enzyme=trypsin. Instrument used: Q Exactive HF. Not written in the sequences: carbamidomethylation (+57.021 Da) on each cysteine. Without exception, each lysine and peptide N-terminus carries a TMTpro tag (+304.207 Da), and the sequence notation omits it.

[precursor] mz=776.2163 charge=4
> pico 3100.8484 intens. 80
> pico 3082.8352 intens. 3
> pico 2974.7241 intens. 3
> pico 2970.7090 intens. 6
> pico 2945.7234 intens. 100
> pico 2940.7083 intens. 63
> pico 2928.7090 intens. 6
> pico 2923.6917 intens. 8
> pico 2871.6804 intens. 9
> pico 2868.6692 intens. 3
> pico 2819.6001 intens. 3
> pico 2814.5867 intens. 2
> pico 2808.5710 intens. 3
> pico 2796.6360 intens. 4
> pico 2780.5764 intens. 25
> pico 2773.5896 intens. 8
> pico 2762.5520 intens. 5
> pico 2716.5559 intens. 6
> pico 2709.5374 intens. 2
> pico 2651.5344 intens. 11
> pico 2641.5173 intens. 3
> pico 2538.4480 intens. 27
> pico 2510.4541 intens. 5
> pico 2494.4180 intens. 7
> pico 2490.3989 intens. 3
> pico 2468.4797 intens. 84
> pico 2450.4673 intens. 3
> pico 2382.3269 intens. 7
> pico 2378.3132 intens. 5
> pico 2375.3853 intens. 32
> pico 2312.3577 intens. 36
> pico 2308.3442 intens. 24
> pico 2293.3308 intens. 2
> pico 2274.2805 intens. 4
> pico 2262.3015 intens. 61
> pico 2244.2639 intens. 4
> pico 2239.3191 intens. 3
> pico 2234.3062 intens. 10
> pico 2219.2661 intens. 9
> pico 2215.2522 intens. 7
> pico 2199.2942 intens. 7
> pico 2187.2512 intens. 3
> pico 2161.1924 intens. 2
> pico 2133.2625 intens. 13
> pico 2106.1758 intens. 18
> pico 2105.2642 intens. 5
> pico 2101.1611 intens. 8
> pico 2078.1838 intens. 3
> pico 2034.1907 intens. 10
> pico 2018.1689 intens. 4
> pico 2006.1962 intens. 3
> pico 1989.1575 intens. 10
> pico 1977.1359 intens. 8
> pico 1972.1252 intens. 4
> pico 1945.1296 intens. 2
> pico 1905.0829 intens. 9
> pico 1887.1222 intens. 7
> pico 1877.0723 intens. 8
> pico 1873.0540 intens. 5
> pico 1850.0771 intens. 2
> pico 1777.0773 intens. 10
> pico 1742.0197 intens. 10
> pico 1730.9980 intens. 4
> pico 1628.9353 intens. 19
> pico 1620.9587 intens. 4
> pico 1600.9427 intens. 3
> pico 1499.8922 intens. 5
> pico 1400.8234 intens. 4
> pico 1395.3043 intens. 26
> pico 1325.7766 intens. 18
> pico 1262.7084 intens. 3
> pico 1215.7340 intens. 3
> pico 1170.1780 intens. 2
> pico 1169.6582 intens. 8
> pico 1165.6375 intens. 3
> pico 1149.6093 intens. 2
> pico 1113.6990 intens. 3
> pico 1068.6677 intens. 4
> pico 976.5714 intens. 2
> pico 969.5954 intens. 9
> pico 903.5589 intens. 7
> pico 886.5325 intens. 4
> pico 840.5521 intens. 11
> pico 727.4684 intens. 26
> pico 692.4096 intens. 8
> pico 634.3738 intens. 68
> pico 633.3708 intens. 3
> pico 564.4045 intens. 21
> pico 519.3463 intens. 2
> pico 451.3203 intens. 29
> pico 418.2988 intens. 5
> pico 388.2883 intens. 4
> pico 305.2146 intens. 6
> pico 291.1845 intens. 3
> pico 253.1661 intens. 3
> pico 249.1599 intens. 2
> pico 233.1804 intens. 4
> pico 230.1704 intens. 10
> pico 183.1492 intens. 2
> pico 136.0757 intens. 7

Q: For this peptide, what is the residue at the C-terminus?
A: K (lysine).

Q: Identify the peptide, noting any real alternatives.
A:
- LTDIRPIPDKEFVEIYIK	very high

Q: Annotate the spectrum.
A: 2468.4797 y15, 634.3738 b3, 2262.3015 b14, 2375.3853 b15, 451.3203 y1, 2538.4480 b16, 727.4684 y3, 564.4045 y2, 1325.7766 b9, 2133.2625 b13, 840.5521 y4, 2651.5344 b17, 1777.0773 y9, 2234.3062 a14, 2034.1907 b12, 1989.1575 y11, 969.5954 y5, 2199.2942 y13, 903.5589 b5, 1887.1222 b11, 136.0757 imm Y, 305.2146 whole tag, 418.2988 b1, 2105.2642 a13, 2510.4541 a16, 1068.6677 y6, 886.5325 b5-NH3, 1972.1252 y11-NH3, 2006.1962 a12, 1215.7340 y7, 2450.4673 y15-H2O, 1113.6990 b7, 519.3463 b2

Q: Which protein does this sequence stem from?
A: Syndetin (Vps50, F1LSG8), residues 891 to 908; the same sequence is also encoded elsewhere (other genes: 2).

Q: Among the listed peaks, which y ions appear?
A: y1, y2, y3, y4, y5, y6, y7, y9, y11, y13 and y15.

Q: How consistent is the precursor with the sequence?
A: The expected m/z is 776.2162, making the error +0.1 ppm.